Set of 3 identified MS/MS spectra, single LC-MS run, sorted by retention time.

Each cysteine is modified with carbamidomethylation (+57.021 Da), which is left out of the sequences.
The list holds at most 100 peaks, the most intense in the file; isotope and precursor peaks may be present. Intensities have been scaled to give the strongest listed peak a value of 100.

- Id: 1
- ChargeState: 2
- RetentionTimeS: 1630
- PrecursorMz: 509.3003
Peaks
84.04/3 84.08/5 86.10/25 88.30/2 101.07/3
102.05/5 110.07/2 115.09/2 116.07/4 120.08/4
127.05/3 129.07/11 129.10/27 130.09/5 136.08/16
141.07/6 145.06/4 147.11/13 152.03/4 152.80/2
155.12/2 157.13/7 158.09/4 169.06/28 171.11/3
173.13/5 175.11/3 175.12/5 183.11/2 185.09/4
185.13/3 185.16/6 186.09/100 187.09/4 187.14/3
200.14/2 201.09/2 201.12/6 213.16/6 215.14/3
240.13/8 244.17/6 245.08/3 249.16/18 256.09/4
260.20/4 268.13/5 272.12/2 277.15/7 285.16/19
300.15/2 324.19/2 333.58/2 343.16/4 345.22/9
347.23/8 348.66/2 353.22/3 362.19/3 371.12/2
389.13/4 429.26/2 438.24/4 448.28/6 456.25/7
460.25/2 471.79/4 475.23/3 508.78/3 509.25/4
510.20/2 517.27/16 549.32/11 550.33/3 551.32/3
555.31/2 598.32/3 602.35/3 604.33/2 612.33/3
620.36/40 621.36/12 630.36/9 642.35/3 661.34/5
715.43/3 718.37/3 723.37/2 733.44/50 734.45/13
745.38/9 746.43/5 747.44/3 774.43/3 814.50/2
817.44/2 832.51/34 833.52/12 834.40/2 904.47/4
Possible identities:
1. GQVLATTSIK	very high, 99%
Labelled peaks:
- 147.11: y1
- 260.20: y2
- 347.23: y3
- 448.28: y4
- 549.32: y5
- 620.36: y6
- 733.44: y7
- 832.51: y8
- 186.09: b2
- 285.16: b3
- 129.10: y1-H2O
- 130.09: y1-NH3
- 602.35: y6-H2O
- 715.43: y7-H2O
- 814.50: y8-H2O
- 471.79: y9-H2O²⁺
- 169.06: b2-NH3
- 268.13: b3-NH3
- 158.09: a2
- 157.13: internal LA-CO
- 173.13: internal SI-CO
- 183.11: internal SI-H2O
- 185.13: internal LA
- 185.16: internal VL-CO
- 201.12: internal SI
- 213.16: internal VL
- 84.04: Imm-Q-NH3
- 84.08: Imm-K-NH3
- 86.10: Imm-L/I
- 101.07: Imm-Q
- 187.09: b2 iso1
- 550.33: y5 iso1
- 621.36: y6 iso1
- 734.45: y7 iso1
- 833.52: y8 iso1

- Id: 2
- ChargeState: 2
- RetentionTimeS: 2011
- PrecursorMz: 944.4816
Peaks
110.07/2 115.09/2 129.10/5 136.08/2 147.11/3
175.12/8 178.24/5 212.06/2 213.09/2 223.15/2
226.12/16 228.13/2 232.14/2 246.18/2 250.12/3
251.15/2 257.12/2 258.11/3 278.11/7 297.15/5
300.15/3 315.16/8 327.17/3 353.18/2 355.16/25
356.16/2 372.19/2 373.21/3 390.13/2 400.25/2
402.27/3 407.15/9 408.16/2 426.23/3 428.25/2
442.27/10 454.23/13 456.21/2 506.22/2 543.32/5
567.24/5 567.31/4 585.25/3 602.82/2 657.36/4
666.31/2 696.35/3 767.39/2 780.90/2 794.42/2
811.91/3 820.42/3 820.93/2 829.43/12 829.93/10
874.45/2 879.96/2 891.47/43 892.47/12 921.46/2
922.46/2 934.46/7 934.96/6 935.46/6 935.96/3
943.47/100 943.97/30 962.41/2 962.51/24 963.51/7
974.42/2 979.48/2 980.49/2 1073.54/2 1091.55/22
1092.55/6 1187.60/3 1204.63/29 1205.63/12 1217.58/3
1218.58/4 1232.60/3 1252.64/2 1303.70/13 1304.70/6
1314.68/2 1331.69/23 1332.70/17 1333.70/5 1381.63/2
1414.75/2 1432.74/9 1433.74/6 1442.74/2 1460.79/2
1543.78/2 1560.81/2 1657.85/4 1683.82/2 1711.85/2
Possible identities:
1. ETPQEVLEAPHNTPIGR	very high, 99%
Labelled peaks:
- 175.12: y1
- 232.14: y2
- 442.27: y4
- 543.32: y5
- 657.36: y6
- 794.42: y7
- 891.47: y8
- 962.51: y9
- 1091.55: y10
- 1204.63: y11
- 602.82: y11²⁺
- 1303.70: y12
- 1432.74: y13
- 1560.81: y14
- 780.90: y14²⁺
- 1657.85: y15
- 829.43: y15²⁺
- 879.96: y16²⁺
- 456.21: b4
- 585.25: b5
- 874.45: y8-NH3
- 1073.54: y10-H2O
- 1187.60: y11-NH3
- 1414.75: y13-H2O
- 1543.78: y14-NH3
- 820.42: y15-H2O²⁺
- 213.09: b2-H2O
- 567.24: b5-H2O
- 666.31: b6-H2O
- 979.48: b9-H2O
- 300.15: a3
- 226.12: internal PQ
- 258.11: internal QE
- 327.17: internal TPQ
- 355.16: internal PQE
- 426.23: internal NTPI
- 454.23: internal PQEV
- 567.31: internal PQEVL
- 696.35: internal PQEVLE
- 110.07: Imm-H
- 356.16: internal PQE iso1
- 820.93: y15-H2O²⁺ iso1
- 829.93: y15²⁺ iso1
- 892.47: y8 iso1
- 963.51: y9 iso1
- 980.49: b9-H2O iso1
- 1092.55: y10 iso1
- 1205.63: y11 iso1
- 1304.70: y12 iso1
- 1433.74: y13 iso1

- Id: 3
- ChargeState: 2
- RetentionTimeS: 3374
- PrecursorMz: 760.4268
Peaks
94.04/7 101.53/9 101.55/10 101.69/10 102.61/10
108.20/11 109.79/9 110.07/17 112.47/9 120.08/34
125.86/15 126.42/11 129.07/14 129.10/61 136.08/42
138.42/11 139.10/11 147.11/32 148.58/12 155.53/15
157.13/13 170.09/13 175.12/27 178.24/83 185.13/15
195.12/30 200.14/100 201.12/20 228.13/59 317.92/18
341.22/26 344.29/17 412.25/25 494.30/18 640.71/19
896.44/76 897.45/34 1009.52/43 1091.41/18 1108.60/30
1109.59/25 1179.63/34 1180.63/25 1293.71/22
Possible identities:
1. NIIAVIPYFGWAR	very high, 99%
Labelled peaks:
- 175.12: y1
- 896.44: y7
- 1009.52: y8
- 1108.60: y9
- 1179.63: y10
- 228.13: b2
- 341.22: b3
- 412.25: b4
- 494.30: b5-NH3
- 200.14: a2
- 157.13: internal IA-CO
- 185.13: internal IA
- 120.08: Imm-F
- 136.08: Imm-Y
- 897.45: y7 iso1
- 1109.59: y9 iso1
- 1180.63: y10 iso1

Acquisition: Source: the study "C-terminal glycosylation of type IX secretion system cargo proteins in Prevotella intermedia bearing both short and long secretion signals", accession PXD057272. This one is from Prevotella intermedia ATCC 25611 = DSM 20706. Sample conditions: strain: ATCC 25611; medium: brain-heart infusion and tryptic soy broth with hemin, vitamin K and cysteine; time: 24 h growth. Enzyme used for proteolysis: trypsin. For these measurements the instrument was Orbitrap Fusion Lumos.